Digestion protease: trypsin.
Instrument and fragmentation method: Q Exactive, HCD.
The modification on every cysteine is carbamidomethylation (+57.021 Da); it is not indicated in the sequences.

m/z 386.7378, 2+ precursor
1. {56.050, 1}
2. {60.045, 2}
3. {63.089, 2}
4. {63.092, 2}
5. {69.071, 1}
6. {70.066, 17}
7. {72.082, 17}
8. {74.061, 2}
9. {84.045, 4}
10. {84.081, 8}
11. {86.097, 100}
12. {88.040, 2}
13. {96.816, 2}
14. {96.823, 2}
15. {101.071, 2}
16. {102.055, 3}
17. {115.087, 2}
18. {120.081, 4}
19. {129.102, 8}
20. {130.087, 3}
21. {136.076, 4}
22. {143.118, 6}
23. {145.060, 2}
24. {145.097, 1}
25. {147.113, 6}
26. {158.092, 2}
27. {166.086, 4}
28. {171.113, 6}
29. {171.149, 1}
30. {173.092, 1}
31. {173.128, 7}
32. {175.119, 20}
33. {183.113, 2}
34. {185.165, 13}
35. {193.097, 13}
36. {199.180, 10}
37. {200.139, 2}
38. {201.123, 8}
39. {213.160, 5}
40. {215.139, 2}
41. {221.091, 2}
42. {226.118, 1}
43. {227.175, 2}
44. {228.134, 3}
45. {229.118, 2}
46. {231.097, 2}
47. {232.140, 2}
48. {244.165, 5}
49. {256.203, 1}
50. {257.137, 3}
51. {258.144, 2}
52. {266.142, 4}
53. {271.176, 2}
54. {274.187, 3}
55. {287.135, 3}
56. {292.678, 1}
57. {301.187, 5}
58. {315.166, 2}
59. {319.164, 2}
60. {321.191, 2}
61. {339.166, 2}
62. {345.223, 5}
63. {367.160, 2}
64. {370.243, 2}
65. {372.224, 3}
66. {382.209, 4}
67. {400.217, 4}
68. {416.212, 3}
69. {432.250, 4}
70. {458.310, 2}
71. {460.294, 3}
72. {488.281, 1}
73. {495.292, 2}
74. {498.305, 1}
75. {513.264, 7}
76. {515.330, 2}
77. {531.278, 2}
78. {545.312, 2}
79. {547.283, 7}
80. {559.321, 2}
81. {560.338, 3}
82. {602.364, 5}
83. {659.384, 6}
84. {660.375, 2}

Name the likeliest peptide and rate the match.
LGSGLLGR
Chance of being right: 99%

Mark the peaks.
60.05 is imm S, 86.10 is imm L/I, 143.12 is a2, 158.09 is y1-NH3, 171.11 is b2, 175.12 is y1, 232.14 is y2, 258.14 is b3, 292.68 is y6-H2O++, 315.17 is b4, 321.19 is y7-H2O++, 345.22 is y3, 458.31 is y4, 498.31 is y5-NH3, 515.33 is y5, 602.36 is y6, 659.38 is y7

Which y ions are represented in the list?
y1, y2, y3, y4, y5, y6 and y7.

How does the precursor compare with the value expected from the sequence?
The error is +1.0 ppm, given a calculated m/z of 386.7374.